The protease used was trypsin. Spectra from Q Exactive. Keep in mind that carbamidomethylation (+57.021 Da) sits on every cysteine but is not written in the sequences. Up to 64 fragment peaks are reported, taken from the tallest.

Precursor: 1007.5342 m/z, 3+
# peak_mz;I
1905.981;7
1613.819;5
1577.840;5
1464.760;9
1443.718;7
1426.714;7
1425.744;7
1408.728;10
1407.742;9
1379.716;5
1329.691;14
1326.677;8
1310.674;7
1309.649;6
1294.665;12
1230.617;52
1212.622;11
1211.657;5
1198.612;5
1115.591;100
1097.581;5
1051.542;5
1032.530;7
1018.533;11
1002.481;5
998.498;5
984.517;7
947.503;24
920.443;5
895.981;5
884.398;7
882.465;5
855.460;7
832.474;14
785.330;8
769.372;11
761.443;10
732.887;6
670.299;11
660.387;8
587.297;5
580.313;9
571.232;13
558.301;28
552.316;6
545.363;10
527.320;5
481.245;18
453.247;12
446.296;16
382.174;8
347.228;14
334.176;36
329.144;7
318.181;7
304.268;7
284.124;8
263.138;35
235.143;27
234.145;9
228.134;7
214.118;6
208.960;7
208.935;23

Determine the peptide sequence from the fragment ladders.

Since the precursor at m/z 1007.5342 has charge 3+, its neutral mass is 3019.581 Da.

In the y series, reading runs from the C-terminus and begins at water plus a proton (19.018):
y2 234.145: +215.127 = a mass that would fit K + S
y3 347.228: +113.083 = L/I
y4 446.296: +99.068 = V
y5 545.363: +99.067 = V
y6 660.387: +115.024 = D
y7 761.443: +101.056 = T
y8 832.474: +71.031 = A
y9 947.503: +115.029 = D
y10 1018.533: +71.030 = A
y11 1115.591: +97.058 = P
y12 1230.617: +115.026 = D
y13 1329.691: +99.074 = V
y14 1443.718: +114.027 = N
y16 1613.819: +170.101 = a mass that would fit A + V, or G + L/I
Step from the last y ion to MH+: 1406.77 = a gap, left open

The b ions, taken from the N-terminus, build up from a proton (1.007):
b2 263.138: +262.131 = a mass that would fit V + Y
b3 334.176: +71.038 = A
b4 481.245: +147.069 = F
b5 580.313: +99.068 = V
b ion 1051.542: +471.229 = a gap, left open
b ion 1294.665: +243.123 = a mass that would fit D + K, or R + S
b ion 1407.742: +113.077 = L/I
b ion 1464.760: +57.018 = G
b ion 1577.840: +113.080 = L/I
b ion 1905.981: +328.141 = a gap, left open

Result: <262.131>AFV<471.229><243.123>LGLNVDPADATDVVL<215.127>, incomplete where a mass is shown. L = Leu or Ile.

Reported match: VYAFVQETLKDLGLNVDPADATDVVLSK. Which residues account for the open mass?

262.131: VY, 262.132 by calculation
471.229: QETL, 471.233 by calculation
243.123: KD, 243.122 by calculation
215.127: SK, 215.127 by calculation
Calculated mass 3019.575 Da; observed 3019.581 Da.

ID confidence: 0.99
Peaks accounted for: 214.118 int NV | 228.134 int VQ | 234.145 y2 | 235.143 a2 | 263.138 b2 | 284.124 int DPA | 318.181 int AFV | 329.144 int NVD | 334.176 b3 | 347.228 y3 | 382.174 int YAF | 446.296 y4 | 453.247 a4 | 481.245 b4 | 545.363 y5 | 552.316 a5 | 558.301 y11^2 | 571.232 int PADATD | 580.313 b5 | 660.387 y6 | 732.887 b13^2 | 761.443 y7 | 832.474 y8 | 855.460 y17-17^2 | 895.981 b16^2 | 920.443 b8-18 | 947.503 y9 | 1018.533 y10 | 1051.542 b9 | 1097.581 y11-18 | 1115.591 y11 | 1212.622 y12-18 | 1230.617 y12 | 1294.665 b11 | 1329.691 y13 | 1379.716 y26^2 | 1407.742 b12 | 1425.744 y14-18 | 1426.714 y14-17 | 1443.718 y14 | 1464.760 b13 | 1577.840 b14 | 1613.819 y16 | 1905.981 b17